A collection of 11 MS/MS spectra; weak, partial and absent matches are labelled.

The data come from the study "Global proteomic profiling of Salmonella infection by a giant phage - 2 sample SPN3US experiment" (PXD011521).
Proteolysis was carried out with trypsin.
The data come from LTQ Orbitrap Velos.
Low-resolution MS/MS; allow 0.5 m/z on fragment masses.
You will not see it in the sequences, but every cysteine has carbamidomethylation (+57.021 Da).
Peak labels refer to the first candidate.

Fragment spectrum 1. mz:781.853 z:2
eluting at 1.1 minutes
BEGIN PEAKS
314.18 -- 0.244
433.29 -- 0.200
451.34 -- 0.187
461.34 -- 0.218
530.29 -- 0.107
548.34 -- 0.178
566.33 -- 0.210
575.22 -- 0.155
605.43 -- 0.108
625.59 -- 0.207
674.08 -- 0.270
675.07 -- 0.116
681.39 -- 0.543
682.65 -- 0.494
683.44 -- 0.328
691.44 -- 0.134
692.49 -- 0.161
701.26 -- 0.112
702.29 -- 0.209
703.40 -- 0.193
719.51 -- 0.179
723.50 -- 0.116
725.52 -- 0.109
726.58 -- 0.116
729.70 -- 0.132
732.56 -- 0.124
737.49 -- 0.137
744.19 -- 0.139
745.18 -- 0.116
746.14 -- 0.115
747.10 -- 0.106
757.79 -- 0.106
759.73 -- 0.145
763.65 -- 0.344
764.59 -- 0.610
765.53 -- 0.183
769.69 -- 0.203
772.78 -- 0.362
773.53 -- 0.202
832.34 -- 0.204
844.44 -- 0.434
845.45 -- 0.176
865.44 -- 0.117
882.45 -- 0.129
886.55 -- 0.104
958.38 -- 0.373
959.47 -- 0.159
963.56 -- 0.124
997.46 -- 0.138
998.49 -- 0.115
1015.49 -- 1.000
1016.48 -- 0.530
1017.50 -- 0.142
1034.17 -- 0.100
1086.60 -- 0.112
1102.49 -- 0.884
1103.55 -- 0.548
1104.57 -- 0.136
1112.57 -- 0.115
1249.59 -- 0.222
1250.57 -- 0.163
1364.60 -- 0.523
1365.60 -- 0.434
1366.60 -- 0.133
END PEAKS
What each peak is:
451.34 → y3
566.33 → y4
681.39 → y5
844.44 → y6
958.38 → y7
1015.49 → y8
1102.49 → y9
1249.59 → y10
625.59 → y10^2
1364.60 → y11
682.65 → y11^2
732.56 → y12^2
314.18 → b3
461.34 → b4
548.34 → b5
605.43 → b6
719.51 → b7
882.45 → b8
997.46 → b9
1112.57 → b10
530.29 → b5-H2O
702.29 → b7-NH3
865.44 → b8-NH3
433.29 → a4 or y3-H2O
772.78 → p-H2O^2
845.45 → y6+i
959.47 → y7+i
1016.48 → y8+i
1103.55 → y9+i
1250.57 → y10+i
1365.60 → y11+i
Plausible peptides:
1) VVDFSGNYDDYLR 99%
Mods: none | Calculated mass: 1561.7049 Da | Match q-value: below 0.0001

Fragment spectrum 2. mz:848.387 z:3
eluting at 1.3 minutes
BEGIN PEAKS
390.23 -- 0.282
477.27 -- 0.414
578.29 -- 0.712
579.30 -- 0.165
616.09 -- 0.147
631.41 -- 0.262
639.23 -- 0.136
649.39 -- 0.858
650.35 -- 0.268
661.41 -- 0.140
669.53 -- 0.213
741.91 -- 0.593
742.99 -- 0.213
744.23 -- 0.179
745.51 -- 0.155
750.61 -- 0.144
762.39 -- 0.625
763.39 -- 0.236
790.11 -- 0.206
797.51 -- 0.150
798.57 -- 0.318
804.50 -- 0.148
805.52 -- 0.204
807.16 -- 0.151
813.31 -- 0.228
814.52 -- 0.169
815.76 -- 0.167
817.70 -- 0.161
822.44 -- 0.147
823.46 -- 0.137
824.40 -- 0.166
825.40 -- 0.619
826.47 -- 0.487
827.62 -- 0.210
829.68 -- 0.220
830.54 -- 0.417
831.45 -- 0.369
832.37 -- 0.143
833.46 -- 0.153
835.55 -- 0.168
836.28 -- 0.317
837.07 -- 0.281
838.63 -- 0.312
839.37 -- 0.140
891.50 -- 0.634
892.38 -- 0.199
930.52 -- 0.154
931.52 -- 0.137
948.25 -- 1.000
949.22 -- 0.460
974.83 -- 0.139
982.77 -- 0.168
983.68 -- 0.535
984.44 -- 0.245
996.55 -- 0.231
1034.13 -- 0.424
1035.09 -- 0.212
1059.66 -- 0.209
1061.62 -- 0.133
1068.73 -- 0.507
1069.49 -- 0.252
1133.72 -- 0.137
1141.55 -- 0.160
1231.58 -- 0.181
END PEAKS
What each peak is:
390.23 → y3
477.27 → y4
578.29 → y5
649.39 → y6
762.39 → y7
1061.62 → y9
639.23 → b6
825.40 → b7
741.91 → b13^2
798.57 → b14^2
891.50 → b15^2
948.25 → b16^2
983.68 → b17^2
1034.13 → b18^2
1141.55 → b20^2
930.52 → y8-H2O
1068.73 → b19-H2O^2
579.30 → y5+i
650.35 → y6+i
763.39 → y7+i
Plausible peptides:
1) GAYEM(ox)AWSQQENALWLATSQSR 90%
Mods: oxidation on M5 | Calculated mass: 2542.1547 Da | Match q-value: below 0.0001

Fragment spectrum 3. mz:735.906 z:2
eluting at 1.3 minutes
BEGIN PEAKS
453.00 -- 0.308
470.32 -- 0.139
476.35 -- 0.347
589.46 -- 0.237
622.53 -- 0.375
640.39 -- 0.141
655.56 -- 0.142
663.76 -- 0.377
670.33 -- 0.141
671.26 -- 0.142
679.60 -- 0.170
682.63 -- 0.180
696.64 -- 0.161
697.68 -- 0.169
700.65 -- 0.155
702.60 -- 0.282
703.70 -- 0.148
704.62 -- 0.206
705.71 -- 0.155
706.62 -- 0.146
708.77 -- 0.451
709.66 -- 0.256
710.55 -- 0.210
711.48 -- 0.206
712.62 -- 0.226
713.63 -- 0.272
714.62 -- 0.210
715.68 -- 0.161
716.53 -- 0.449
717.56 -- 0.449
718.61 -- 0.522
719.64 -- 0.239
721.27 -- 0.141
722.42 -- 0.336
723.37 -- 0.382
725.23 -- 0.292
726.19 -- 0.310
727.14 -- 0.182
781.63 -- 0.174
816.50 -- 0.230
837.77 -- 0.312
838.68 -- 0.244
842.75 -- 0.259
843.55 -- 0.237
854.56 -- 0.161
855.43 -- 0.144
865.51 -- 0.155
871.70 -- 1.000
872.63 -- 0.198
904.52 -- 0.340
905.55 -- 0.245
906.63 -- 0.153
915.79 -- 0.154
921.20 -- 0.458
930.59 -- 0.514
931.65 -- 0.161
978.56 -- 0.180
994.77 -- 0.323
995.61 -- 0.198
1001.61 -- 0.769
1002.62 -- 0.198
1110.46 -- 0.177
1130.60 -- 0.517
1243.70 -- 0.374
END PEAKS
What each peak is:
476.35 → y4
589.46 → y5
702.60 → y6
816.50 → y7
930.59 → y8
1001.61 → y9
1130.60 → y10
1243.70 → y11
622.53 → y11^2
679.60 → y12^2
470.32 → b4
865.51 → b8-NH3
978.56 → b9-NH3
854.56 → a8
703.70 → y6+i
931.65 → y8+i
1002.62 → y9+i
Plausible peptides:
1) INLEANNLLDTIK 99%
Mods: none | Calculated mass: 1469.8090 Da | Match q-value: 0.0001

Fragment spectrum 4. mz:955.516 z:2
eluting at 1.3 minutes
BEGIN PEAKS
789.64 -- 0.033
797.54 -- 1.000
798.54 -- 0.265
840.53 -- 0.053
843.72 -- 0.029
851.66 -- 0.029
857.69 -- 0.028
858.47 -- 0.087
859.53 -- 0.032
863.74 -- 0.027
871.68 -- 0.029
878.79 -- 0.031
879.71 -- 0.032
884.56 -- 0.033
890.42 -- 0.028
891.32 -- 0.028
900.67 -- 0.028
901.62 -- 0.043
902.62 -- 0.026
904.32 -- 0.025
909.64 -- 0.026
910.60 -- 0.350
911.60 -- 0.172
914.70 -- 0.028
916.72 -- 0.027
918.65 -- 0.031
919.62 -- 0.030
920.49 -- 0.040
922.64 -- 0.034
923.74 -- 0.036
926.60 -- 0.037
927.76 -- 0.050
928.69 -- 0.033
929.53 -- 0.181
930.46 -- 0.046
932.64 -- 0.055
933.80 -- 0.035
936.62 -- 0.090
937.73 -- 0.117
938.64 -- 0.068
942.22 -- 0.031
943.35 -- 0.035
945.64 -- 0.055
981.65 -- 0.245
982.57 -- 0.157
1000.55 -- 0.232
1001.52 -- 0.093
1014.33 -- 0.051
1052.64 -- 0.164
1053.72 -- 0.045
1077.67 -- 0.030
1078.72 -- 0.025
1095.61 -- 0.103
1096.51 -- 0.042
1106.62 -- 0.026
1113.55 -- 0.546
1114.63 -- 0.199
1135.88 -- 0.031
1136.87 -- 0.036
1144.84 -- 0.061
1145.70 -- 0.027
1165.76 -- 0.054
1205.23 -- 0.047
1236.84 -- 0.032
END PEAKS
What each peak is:
797.54 → y8
910.60 → y9
981.65 → y10
1052.64 → y11
1165.76 → y12
1236.84 → y13
858.47 → b9
929.53 → b10
1000.55 → b11
1113.55 → b12
840.53 → b9-H2O
1095.61 → b12-H2O
798.54 → y8+i
859.53 → b9+i
911.60 → y9+i
930.46 → b10+i
1001.52 → b11+i
1053.72 → y11+i
1096.51 → b12-H2O+i
1114.63 → b12+i
Plausible peptides:
1) GVDTTEAALAALPAAQALAR 90%
Mods: none | Calculated mass: 1909.0269 Da | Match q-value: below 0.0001

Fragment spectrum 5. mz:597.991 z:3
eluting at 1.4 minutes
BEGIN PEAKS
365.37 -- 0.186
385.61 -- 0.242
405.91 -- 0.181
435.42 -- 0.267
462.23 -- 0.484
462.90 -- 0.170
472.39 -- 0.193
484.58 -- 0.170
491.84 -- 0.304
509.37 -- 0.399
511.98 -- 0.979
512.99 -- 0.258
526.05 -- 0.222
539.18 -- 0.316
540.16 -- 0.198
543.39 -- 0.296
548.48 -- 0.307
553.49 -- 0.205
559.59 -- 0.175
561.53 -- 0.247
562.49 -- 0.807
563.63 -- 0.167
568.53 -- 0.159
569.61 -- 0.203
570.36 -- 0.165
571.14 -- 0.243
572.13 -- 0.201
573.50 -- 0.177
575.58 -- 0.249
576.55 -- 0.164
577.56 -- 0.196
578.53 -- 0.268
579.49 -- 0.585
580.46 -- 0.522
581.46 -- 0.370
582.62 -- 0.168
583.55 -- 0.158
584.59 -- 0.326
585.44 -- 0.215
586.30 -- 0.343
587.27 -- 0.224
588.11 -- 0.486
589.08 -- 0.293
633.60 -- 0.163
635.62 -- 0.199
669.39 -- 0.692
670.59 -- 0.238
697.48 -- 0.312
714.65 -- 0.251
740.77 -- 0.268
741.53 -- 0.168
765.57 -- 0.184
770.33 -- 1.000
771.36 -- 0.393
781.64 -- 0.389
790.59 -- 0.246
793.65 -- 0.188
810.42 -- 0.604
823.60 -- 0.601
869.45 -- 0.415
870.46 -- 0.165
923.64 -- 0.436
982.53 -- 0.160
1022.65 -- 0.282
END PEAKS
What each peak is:
669.39 → y6
770.33 → y7
869.45 → y8
435.42 → y8^2
982.53 → y9
491.84 → y9^2
548.48 → y10^2
697.48 → b6
810.42 → b7
405.91 → b7^2
923.64 → b8
462.23 → b8^2
1022.65 → b9
511.98 → b9^2
562.49 → b10^2
823.60 → b15^2
771.36 → y7+i
870.46 → y8+i
Plausible peptides:
1) LGFEHLLLVTGEHQAK 90%
Mods: none | Calculated mass: 1790.9679 Da | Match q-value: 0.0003

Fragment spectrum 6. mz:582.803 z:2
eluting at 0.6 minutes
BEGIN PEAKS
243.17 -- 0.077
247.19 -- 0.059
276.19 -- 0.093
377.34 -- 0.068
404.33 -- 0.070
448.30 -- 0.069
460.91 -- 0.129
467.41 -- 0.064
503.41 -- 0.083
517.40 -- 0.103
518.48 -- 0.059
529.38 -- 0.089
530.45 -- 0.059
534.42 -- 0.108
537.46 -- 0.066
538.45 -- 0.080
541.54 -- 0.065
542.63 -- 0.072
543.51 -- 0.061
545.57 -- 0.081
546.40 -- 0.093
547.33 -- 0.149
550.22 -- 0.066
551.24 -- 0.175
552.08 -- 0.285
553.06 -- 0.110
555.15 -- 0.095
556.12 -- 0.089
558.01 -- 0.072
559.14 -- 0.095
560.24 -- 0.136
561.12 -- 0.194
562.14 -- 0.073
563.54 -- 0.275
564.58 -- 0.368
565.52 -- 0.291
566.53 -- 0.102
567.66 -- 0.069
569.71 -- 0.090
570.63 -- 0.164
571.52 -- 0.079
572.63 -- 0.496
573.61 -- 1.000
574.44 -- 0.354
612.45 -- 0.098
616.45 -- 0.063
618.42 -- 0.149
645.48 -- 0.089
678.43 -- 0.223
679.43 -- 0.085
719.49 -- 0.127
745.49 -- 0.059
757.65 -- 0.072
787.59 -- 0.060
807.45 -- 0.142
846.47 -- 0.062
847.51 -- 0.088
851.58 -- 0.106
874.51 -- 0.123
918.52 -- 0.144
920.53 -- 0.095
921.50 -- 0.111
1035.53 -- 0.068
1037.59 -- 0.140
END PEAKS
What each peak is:
377.34 → y3
448.30 → y4
561.12 → y5
618.42 → y6
719.49 → y7
847.51 → y8
918.52 → y9
247.19 → b2
547.33 → b5
529.38 → b5-H2O
573.61 → p-H2O^2
562.14 → y5+i
Plausible peptides:
1) VFAQTGLASDR 99%
Mods: none | Calculated mass: 1163.5935 Da | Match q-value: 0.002

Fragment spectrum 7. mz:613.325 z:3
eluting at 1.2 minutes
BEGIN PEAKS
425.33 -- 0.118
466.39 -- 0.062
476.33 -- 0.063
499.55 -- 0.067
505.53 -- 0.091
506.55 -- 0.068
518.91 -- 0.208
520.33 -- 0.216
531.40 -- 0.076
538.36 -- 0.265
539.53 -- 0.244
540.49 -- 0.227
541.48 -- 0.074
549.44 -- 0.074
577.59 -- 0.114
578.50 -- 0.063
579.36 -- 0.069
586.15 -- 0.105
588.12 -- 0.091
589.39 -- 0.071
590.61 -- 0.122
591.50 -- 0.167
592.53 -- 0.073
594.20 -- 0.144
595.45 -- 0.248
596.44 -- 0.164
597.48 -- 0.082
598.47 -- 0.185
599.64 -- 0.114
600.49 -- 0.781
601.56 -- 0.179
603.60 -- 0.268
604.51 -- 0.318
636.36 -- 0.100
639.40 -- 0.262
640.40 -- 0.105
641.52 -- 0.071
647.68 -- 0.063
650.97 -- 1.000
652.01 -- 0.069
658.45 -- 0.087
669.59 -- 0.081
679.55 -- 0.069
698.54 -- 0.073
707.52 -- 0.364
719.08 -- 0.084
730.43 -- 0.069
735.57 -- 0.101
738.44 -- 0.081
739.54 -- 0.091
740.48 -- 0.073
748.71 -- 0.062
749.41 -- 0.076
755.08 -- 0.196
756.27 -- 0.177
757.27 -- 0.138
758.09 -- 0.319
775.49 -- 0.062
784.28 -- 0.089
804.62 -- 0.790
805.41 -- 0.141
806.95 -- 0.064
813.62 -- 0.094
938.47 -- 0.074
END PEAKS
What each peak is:
600.49 → y11^2
650.97 → y12^2
707.52 → y13^2
758.09 → y14^2
425.33 → b4
538.36 → b5
639.40 → b6
520.33 → b5-H2O
518.91 → b9^2 or y10^2
640.40 → b6+i
Plausible peptides:
1) (pyro)-QIVTLTYPHIGNVGTNK 90%
Mods: cyclisation to pyroglutamate on the N-terminus | Calculated mass: 1836.9734 Da | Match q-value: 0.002

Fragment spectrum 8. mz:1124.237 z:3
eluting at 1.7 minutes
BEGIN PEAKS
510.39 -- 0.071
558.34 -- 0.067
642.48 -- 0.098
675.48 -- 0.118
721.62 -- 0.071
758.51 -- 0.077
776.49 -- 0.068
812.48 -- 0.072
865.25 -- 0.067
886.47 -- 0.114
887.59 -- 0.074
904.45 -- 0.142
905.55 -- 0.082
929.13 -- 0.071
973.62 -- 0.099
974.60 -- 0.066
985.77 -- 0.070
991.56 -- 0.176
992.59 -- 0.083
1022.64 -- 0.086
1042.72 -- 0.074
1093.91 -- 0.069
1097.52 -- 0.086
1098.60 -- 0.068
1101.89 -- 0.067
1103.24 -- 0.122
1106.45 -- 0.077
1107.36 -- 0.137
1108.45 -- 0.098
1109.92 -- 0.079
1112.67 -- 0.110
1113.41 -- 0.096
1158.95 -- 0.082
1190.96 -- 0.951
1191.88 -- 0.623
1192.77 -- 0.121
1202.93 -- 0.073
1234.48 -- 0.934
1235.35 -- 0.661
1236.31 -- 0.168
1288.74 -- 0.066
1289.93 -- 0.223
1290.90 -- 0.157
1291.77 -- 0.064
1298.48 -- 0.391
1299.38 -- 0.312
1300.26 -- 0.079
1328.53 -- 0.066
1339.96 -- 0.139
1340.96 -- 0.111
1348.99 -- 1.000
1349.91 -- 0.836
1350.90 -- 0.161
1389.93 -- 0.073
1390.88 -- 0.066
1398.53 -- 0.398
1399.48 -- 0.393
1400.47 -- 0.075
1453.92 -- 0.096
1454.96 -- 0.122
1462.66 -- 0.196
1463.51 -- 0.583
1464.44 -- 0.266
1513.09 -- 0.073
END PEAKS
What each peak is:
642.48 → y6
812.48 → y8
1022.64 → y10
721.62 → y14^2
865.25 → y17^2
929.13 → y18^2
1190.96 → y23^2
1234.48 → y24^2
1298.48 → y25^2
1348.99 → y26^2
1398.53 → y27^2
1462.66 → y28^2
675.48 → b6
776.49 → b7
904.45 → b8
991.56 → b9
1288.74 → b12
1101.89 → b21^2
1339.96 → y26-H2O^2
1453.92 → y28-H2O^2
758.51 → b7-H2O
886.47 → b8-H2O
973.62 → b9-H2O
905.55 → b8+i
992.59 → b9+i
Plausible peptides:
1) FSLVEVTQSPSLLLQGMVGSQM(ox)PIAVSHGEGR 50%
2) FSLVEVTQSPSLLLQGM(ox)VGSQMPIAVSHGEGR 40%
Too few site-determining ions to place the modification firmly.

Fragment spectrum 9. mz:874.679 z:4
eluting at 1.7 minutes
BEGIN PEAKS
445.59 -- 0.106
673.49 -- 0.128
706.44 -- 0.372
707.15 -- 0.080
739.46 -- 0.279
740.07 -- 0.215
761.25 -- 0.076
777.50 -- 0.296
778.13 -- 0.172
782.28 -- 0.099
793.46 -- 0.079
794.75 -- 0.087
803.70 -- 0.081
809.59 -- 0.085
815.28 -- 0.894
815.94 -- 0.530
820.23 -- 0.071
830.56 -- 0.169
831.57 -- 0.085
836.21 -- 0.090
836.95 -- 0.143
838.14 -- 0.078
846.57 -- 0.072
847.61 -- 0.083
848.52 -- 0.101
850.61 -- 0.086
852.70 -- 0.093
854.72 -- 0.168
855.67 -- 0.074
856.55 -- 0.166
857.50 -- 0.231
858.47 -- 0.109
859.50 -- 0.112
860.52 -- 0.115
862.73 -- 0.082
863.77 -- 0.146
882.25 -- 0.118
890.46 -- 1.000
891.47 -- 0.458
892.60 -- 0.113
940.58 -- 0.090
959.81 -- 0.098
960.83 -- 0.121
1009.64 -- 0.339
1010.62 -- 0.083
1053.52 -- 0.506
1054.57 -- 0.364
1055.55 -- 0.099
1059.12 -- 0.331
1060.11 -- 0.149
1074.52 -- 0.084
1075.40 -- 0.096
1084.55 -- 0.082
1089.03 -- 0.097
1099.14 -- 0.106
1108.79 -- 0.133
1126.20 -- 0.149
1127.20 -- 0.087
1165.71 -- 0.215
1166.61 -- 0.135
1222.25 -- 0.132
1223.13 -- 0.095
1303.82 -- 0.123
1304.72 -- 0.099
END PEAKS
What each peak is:
793.46 → y7
890.46 → y8
1053.52 → y9
740.07 → y13^2
836.95 → b15^2
1009.64 → b18^2
1059.12 → b19^2
706.44 → b19^3
1108.79 → b20^2
1165.71 → b21^2
1222.25 → b22^2
815.28 → b22^3
1303.82 → b23^2
891.47 → y8+i
1054.57 → y9+i
Plausible peptides:
1) GQDDAIM(ox)EQHHIAPIDMVVVNLYPFAETVAR 80%
2) GQDDAIMEQHHIAPIDM(ox)VVVNLYPFAETVAR 10%
Too few site-determining ions to place the modification firmly.

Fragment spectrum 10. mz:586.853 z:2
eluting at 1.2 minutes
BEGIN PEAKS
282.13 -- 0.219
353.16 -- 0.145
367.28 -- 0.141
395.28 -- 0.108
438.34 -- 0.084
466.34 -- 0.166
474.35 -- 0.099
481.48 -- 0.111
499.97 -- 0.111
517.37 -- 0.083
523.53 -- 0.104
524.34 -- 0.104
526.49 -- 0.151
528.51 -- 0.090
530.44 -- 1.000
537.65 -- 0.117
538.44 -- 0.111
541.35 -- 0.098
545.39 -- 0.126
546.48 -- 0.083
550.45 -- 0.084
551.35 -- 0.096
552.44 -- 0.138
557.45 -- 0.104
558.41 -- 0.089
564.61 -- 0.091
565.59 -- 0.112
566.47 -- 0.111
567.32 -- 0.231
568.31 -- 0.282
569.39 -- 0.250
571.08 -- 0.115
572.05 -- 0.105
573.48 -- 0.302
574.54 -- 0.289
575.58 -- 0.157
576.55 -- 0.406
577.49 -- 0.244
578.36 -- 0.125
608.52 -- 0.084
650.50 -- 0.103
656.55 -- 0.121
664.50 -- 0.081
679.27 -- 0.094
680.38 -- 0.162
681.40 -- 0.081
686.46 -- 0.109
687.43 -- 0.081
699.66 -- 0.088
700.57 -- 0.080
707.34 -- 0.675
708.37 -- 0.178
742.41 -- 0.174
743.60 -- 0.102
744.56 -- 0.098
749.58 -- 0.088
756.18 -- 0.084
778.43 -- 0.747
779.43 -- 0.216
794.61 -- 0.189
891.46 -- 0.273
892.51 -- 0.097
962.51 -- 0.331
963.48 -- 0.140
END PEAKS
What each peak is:
707.34 → y6
778.43 → y7
891.46 → y8
962.51 → y9
530.44 → y10^2
282.13 → b3
395.28 → b4
466.34 → b5
708.37 → y6+i
779.43 → y7+i
892.51 → y8+i
963.48 → y9+i
Plausible peptides:
1) LPALAGYNILK 99%
Mods: none | Calculated mass: 1171.6965 Da | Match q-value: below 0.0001

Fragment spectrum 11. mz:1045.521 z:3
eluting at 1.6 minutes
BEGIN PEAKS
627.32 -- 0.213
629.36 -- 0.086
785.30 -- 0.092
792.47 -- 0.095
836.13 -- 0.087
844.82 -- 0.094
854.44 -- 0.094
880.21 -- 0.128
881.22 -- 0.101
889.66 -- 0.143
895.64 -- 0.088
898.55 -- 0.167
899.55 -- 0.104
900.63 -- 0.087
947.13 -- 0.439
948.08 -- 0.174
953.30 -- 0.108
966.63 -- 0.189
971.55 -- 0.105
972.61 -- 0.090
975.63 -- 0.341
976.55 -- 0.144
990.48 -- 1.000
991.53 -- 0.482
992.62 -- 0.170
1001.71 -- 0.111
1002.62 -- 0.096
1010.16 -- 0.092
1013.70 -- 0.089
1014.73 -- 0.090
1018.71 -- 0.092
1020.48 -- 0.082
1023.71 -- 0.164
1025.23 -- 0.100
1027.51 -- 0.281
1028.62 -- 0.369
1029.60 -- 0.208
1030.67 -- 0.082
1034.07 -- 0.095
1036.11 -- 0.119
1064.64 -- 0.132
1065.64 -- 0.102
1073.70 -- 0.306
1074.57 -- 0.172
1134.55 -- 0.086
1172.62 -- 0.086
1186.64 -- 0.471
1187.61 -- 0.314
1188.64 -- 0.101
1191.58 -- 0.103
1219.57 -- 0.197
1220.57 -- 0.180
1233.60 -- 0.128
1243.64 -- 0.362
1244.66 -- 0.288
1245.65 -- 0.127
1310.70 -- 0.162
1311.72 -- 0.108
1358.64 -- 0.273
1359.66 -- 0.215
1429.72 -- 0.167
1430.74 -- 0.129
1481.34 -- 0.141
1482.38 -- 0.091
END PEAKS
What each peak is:
1134.55 → b11
1233.60 → b12
889.66 → b18^2
947.13 → b19^2
975.63 → b20^2
1073.70 → b22^2
1172.62 → b24^2
1310.70 → b26^2
627.32 → b6-H2O
966.63 → b20-H2O^2
971.55 → b10 or y8-H2O
Plausible peptides:
1) ESGAHYGGVLYVDSLSAADGPVPTYLNLLR 90%
Mods: none | Calculated mass: 3133.5720 Da | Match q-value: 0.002